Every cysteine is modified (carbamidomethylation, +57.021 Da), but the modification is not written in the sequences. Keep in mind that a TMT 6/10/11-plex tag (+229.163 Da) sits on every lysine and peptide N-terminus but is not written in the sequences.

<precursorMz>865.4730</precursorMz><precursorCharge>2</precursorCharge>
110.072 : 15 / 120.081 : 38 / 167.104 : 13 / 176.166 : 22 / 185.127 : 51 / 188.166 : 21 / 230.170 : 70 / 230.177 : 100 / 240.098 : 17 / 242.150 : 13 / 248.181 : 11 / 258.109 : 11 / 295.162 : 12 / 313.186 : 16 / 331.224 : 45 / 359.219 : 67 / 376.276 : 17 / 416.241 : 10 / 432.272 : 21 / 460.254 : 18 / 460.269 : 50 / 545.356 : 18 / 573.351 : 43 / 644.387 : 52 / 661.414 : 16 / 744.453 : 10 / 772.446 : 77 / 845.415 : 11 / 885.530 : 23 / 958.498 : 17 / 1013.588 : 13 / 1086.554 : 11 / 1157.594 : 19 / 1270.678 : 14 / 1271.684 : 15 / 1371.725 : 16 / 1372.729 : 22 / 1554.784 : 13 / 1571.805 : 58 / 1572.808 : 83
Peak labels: 744.453 -> y6; 1013.588 -> y9 +TPA; 1270.678 -> y11 +EQ; 1371.725 -> y12 +T; 359.219 -> b1 +E; 460.254 -> b2 +T; 331.224 -> a1; 432.272 -> a2; 230.170 -> whole tag; 1271.684 -> y11 M+1; 1372.729 -> y12 M+1
First choice: ETEQTPALIM(ox)VPR
Chance of being right: 90%
Molecular formula: C72[13C]4H129N18[15N]O24S
Matched intensity: 27%
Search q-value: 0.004
Protein match: Zinc finger protein basonuclin-1 (BNC1, Q01954)
Position in protein: 635-647
Order taken from the database: E3-Q4, T5-A7, L8-R13

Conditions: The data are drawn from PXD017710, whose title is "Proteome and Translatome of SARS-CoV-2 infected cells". This one is from Homo sapiens. Protein cleavage by trypsin. Instrument: Q Exactive HF (fragmentation by HCD).